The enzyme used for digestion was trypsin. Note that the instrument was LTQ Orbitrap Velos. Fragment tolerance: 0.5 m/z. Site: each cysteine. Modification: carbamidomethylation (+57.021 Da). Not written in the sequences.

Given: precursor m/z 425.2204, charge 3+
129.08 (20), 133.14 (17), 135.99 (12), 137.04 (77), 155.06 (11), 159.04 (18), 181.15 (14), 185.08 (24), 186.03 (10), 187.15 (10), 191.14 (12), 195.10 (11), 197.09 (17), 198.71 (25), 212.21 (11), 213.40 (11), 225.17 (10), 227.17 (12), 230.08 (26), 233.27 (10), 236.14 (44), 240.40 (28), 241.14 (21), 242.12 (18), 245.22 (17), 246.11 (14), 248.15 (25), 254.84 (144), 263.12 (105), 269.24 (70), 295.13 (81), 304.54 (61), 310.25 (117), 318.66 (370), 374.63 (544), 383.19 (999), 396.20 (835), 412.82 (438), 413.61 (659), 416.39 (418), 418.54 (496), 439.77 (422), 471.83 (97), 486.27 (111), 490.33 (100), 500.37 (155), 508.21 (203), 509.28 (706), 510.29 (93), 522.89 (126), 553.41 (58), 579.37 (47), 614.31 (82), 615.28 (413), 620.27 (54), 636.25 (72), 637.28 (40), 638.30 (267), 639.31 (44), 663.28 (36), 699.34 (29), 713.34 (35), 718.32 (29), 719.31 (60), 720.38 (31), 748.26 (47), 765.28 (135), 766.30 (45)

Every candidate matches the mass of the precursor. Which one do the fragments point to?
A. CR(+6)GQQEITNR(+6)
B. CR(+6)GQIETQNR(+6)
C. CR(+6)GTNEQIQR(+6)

Answer: A, CR(+6)GQQEITNR(+6). Matched b and y ions stand at 14 for A, 8 for B and 3 for C.

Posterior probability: 99%
Annotated peaks: 198.71 y3++; 254.84 b4++; 295.13 y2; 318.66 b5++; 383.19 b6++; 396.20 y3; 439.77 b7++; 490.33 b8++; 508.21 b4; 509.28 y4; 510.29 y4 isotope; 620.27 y5-H2O; 636.25 b5; 638.30 y5; 639.31 y5 isotope; 765.28 b6